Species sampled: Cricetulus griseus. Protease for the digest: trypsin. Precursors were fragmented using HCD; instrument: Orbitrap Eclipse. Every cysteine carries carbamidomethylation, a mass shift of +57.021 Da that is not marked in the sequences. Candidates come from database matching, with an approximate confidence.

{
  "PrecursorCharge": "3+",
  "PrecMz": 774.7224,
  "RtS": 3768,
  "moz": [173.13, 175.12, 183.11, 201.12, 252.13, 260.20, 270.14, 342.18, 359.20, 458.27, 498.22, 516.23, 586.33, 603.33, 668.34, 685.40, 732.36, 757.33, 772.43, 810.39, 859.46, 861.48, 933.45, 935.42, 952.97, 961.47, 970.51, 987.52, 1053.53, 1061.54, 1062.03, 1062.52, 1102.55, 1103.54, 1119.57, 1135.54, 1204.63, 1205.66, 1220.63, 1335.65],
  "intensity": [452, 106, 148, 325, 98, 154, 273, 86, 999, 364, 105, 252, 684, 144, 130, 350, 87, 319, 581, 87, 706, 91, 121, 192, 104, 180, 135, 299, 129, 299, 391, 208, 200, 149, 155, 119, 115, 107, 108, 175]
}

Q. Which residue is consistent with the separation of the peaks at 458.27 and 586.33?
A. The separation is 128.06, consistent with glutamine (Q) at residue mass 128.06.

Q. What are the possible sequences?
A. VTSIGPHLGEQTDQSSVQVPSR
P(correct): 0.99

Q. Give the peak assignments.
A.
* 173.13 = a2
* 175.12 = y1
* 183.11 = b2-H2O
* 201.12 = b2
* 270.14 = b3-H2O
* 342.18 = y3-NH3
* 359.20 = y3
* 458.27 = y4
* 586.33 = y5
* 668.34 = b13²⁺
* 685.40 = y6
* 732.36 = b14²⁺
* 772.43 = y7
* 810.39 = b16-H2O²⁺
* 859.46 = y8
* 952.97 = y18-NH3²⁺
* 961.47 = y18²⁺
* 970.51 = y9-NH3
* 987.52 = y9
* 1061.54 = y20²⁺
* 1102.55 = y10
* 1103.54 = y21-NH3²⁺
* 1119.57 = b11
* 1220.63 = b12
* 1335.65 = b13

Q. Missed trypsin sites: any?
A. No missed cleavages.

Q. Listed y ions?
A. y1, y3, y4, y5, y6, y7, y8, y9, y10, y18 and y20.